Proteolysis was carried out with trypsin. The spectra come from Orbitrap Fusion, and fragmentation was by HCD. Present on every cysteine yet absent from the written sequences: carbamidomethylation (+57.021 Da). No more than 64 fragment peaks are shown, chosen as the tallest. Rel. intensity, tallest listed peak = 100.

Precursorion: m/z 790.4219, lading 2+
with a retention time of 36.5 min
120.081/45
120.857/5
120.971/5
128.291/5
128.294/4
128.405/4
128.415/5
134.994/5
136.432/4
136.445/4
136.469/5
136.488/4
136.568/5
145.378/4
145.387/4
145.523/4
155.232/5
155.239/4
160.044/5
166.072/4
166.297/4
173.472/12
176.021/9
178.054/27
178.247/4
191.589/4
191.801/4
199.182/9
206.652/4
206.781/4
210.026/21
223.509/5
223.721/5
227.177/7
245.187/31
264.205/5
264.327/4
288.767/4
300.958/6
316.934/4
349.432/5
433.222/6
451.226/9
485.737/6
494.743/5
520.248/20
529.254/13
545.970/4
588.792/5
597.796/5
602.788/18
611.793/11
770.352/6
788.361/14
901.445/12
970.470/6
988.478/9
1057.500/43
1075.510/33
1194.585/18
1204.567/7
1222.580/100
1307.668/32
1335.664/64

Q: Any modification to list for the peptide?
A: None to report.

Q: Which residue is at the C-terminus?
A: Leucine or isoleucine [L/I].

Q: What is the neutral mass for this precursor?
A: 1578.829 Da, where the mass equals 2 times (m/z − 1.00728).

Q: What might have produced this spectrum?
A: EFRPEEISSFILL
Confidence: confident

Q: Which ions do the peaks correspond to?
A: [(120.081, "F immonium"), (227.177, "y(2)-H2O"), (245.187, "y(2)"), (433.222, "b(3)"), (451.226, "b(7)++"), (485.737, "b(8)-H2O++"), (494.743, "b(8)++"), (529.254, "b(9)-H2O++"), (602.788, "b(10)-H2O++"), (611.793, "b(10)++"), (770.352, "b(6)-H2O"), (788.361, "b(6)"), (901.445, "b(7)"), (970.470, "b(8)-H2O"), (988.478, "b(8)"), (1057.500, "b(9)-H2O"), (1075.510, "b(9)"), (1194.585, "a(10)"), (1204.567, "b(10)-H2O"), (1222.580, "b(10)"), (1307.668, "a(11)"), (1335.664, "b(11)")]

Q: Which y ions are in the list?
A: y2.

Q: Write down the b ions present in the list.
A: b3, b6, b7, b8, b9, b10 and b11.

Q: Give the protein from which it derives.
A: Chaperone protein DnaK (dnaK, Q1Q021, Kuenenia stuttgartiensis), residues 84 to 96 (shared; other genes: 1).